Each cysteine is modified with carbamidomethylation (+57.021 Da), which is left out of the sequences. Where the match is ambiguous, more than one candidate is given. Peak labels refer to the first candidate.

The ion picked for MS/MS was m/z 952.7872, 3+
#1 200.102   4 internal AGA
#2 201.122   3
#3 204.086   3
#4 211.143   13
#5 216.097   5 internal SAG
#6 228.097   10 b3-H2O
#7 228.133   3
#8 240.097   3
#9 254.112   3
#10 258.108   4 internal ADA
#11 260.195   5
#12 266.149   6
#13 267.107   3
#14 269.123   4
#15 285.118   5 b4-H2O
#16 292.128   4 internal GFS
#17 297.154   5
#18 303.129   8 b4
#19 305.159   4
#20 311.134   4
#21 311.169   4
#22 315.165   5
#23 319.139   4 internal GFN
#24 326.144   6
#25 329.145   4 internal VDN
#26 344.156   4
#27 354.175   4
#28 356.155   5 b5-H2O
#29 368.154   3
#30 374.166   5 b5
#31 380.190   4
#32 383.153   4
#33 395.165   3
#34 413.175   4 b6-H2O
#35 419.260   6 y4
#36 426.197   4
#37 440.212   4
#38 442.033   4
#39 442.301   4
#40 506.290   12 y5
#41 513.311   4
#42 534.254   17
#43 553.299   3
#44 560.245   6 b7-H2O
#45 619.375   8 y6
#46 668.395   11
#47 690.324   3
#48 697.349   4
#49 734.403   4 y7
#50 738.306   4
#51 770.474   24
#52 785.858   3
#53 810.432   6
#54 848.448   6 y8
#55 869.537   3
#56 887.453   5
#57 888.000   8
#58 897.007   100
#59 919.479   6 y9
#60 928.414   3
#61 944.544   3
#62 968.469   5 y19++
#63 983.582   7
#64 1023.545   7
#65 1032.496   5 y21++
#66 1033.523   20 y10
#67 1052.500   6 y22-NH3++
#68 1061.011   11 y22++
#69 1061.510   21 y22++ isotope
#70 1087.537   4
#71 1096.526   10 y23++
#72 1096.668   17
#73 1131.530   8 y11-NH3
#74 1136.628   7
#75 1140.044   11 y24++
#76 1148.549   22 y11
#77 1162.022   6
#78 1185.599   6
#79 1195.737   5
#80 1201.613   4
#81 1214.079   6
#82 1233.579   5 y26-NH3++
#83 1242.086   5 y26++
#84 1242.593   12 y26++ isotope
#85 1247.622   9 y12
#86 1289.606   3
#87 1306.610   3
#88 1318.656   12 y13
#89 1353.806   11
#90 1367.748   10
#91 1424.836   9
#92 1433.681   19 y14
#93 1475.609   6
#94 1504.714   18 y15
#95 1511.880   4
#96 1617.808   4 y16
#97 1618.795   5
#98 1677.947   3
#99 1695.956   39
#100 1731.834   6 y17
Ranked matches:
* SSAGAGFSAGGAGFNLADAVDNANDISGSKK - high, 99%
Modifications: none
Elemental formula: C119H186N36O46
Calculated mass: 2855.3322 Da
Precursor error: +2.7 ppm
Backbone bonds with an ion: 21 of 30
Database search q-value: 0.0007
Neutral mass: 2855.340 Da
Specificity: one end was not made by the enzyme

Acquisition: Sample from Sparus aurata. The sample: material: skin mucus; treatment: hypoxia. Cleavage enzyme: trypsin. MS used: Q Exactive.